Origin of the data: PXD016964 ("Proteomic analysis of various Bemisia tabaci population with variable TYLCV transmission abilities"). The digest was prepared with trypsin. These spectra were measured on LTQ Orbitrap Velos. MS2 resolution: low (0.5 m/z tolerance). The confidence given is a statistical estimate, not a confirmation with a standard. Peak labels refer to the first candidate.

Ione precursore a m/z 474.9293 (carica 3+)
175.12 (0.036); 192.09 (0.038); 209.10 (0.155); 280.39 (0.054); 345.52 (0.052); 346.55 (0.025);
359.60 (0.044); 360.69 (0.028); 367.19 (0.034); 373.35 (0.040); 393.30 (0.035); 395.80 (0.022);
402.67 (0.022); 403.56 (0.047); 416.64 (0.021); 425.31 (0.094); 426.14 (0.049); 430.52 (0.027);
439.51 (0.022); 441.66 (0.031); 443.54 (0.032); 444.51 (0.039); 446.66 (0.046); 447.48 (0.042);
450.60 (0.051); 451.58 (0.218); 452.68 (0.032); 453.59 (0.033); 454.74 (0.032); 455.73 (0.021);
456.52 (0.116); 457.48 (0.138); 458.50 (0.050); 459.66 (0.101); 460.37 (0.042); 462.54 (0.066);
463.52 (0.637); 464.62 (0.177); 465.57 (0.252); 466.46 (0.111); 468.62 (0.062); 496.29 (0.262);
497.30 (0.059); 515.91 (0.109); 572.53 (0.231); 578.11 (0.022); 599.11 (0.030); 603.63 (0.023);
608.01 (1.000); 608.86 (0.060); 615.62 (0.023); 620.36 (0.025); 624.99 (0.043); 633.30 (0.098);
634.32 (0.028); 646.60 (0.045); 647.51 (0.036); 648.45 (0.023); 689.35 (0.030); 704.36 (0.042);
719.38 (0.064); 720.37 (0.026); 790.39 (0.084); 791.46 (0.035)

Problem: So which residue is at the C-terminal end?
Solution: R = arginine.

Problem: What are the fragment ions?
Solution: 175.12: y1 +R; 496.29: y4 +PSH; 633.30: y5 +H; 704.36: y6 +A; 459.66: y8(2+) +NV; 515.91: y9(2+) +I; 572.53: y10(2+) +L; 608.01: y11(2+) +A; 451.58: y12(3+) +H; 209.10: b2 +AH; 620.36: b6; 719.38: b7 +V; 790.39: b8 +A; 497.30: y4 M+1; 634.32: y5 M+1; 720.37: b7 M+1; 791.46: b8 M+1

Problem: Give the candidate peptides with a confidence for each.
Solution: AHALINVAHPSHR, 0.99

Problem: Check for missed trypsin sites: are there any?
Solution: No, none.

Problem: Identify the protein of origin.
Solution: Acetyl-CoA hydrolase (BEMITA_LOCUS14144, A0A9P0AP05), residues 454 to 466.